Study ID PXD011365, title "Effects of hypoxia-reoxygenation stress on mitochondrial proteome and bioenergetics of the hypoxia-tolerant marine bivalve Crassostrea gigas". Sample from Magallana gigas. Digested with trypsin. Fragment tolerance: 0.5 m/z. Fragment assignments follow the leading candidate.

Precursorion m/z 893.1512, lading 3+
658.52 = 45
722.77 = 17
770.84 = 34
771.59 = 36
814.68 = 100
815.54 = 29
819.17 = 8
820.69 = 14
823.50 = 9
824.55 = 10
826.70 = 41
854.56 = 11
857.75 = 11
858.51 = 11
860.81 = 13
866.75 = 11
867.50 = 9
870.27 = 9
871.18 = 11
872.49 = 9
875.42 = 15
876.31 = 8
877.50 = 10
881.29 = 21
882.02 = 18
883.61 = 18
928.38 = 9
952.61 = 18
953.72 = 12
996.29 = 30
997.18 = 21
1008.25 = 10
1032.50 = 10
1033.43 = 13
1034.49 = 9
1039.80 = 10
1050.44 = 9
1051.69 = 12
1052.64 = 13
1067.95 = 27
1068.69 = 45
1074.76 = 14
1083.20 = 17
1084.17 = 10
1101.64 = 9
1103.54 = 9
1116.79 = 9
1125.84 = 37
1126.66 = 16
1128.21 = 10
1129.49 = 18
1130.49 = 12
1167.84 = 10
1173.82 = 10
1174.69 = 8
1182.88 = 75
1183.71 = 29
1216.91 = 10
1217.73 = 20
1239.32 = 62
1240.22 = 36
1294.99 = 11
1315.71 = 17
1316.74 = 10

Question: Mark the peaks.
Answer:
* 814.68 = y16++
* 1182.88 = y23++
* 1239.32 = y24++
* 658.52 = y13++
* 826.70 = y24+++
* 1125.84 = y22++
* 770.84 = y15++
* 996.29 = y19++
* 952.61 = y18++
* 1315.71 = y13
* 722.77 = y14++
* 1316.74 = y13 iso1
* 1032.50 = b10-H2O
* 1039.80 = y20++
* 1050.44 = b10

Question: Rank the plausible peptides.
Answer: VTLNDGSSLYSPKPPSSGAVLSFILK, 0.99